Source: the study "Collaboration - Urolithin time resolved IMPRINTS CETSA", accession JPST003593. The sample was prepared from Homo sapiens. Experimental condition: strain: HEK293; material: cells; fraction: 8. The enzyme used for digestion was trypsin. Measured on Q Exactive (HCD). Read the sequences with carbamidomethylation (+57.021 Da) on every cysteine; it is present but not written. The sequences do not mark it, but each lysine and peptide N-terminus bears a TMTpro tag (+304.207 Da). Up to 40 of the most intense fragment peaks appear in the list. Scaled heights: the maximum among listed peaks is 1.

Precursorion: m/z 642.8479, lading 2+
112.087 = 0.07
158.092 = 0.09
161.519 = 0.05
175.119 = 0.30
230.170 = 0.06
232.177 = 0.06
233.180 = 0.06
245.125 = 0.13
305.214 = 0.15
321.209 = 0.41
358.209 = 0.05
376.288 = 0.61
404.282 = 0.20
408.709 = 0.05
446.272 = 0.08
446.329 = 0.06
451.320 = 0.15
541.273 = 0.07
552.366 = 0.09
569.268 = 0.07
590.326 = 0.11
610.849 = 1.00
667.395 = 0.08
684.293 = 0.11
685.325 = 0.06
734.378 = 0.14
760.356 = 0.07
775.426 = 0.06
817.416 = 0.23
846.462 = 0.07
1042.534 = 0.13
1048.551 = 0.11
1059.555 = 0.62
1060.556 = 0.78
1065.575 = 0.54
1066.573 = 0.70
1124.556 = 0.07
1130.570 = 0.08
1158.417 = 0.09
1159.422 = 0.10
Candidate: VM[+15.9949]GSGSALSR [almost certain, 99%]
Molecular formula: C46[13C]7H94N14[15N]2O18S
Precursor mass error: -1.2 ppm
Intensity explained: 41%
Bonds covered: 5 of 9
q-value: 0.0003
Protein's organism: Homo sapiens
Measured neutral mass: 1283.681 Da
Annotated peaks:
112.087 = 0.07 imm R-NH3
158.092 = 0.09 y1-NH3
161.519 = 0.05 unassigned
175.119 = 0.30 y1
230.170 = 0.06 unassigned
232.177 = 0.06 unassigned
233.180 = 0.06 unassigned
245.125 = 0.13 y2-NH3
305.214 = 0.15 intact tag
321.209 = 0.41 unassigned
358.209 = 0.05 y3-NH3
376.288 = 0.61 a1
404.282 = 0.20 b1
408.709 = 0.05 unassigned
446.272 = 0.08 y4
446.329 = 0.06 unassigned
451.320 = 0.15 unassigned
541.273 = 0.07 unassigned
552.366 = 0.09 unassigned
569.268 = 0.07 unassigned
590.326 = 0.11 y6
610.849 = 1.00 parent-CH4SO^2+
667.395 = 0.08 unassigned
684.293 = 0.11 unassigned
685.325 = 0.06 unassigned
734.378 = 0.14 y8
760.356 = 0.07 unassigned
775.426 = 0.06 b6-CH4SO
817.416 = 0.23 y9-CH4SO
846.462 = 0.07 b7-CH4SO
1042.534 = 0.13 unassigned
1048.551 = 0.11 unassigned
1059.555 = 0.62 unassigned
1060.556 = 0.78 unassigned
1065.575 = 0.54 unassigned
1066.573 = 0.70 unassigned
1124.556 = 0.07 unassigned
1130.570 = 0.08 unassigned
1158.417 = 0.09 unassigned
1159.422 = 0.10 unassigned